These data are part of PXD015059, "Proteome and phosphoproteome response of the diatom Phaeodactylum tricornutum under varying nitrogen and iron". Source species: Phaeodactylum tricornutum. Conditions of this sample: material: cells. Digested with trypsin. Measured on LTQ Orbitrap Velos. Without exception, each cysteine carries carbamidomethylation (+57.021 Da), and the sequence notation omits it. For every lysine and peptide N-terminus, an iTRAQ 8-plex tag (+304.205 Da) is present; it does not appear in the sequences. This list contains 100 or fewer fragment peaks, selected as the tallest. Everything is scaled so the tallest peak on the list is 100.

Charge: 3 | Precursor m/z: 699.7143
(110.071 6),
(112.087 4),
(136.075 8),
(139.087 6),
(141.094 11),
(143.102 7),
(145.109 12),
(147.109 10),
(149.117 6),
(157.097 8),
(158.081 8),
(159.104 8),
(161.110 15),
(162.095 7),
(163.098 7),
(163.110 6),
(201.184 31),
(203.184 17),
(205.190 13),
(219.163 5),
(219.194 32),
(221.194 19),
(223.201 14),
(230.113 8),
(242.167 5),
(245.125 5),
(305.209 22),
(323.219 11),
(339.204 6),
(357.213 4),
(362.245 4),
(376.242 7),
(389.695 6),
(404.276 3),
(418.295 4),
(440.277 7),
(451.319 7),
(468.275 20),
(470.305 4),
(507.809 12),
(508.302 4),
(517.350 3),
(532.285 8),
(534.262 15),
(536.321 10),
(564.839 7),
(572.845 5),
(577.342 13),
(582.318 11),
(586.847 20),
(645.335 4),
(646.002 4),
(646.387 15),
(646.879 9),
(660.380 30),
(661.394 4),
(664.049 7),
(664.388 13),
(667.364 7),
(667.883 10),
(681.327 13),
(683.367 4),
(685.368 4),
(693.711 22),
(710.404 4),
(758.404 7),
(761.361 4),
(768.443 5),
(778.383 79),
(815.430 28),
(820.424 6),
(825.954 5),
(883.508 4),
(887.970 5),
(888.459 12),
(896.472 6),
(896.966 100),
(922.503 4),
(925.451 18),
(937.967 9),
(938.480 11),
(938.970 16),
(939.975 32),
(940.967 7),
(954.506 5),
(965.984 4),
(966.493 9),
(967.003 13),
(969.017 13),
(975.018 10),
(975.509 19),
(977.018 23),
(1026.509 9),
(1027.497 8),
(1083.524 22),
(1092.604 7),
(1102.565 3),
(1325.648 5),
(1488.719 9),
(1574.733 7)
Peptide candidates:
#1 YNKGTFPFSANSR (confidence 99%)
Theoretical neutral mass: 2096.1264 Da | Error: -2.6 ppm | Intensity explained: 30% | Backbone bonds with an ion: 9 of 12 | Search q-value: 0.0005 | Protein: Dihydrolipoyl dehydrogenase (DLDH, B7FVM3) | Neutral mass: 2096.121 Da
Marked peaks:
112.087,imm(R-NH3)
136.075,imm(Y)
245.125,y2-NH3
389.695,y7²⁺
440.277,a1
468.275,b1
507.809,b3²⁺
534.262,y5
536.321,b4²⁺
582.318,b2
586.847,b5²⁺
660.380,b6²⁺
681.327,y6
693.711,parent-H2O³⁺
758.404,y11²⁺
761.361,y7-NH3
778.383,y7
815.430,y12²⁺
825.954,b9²⁺
925.451,y8
1026.509,y9
1083.524,y10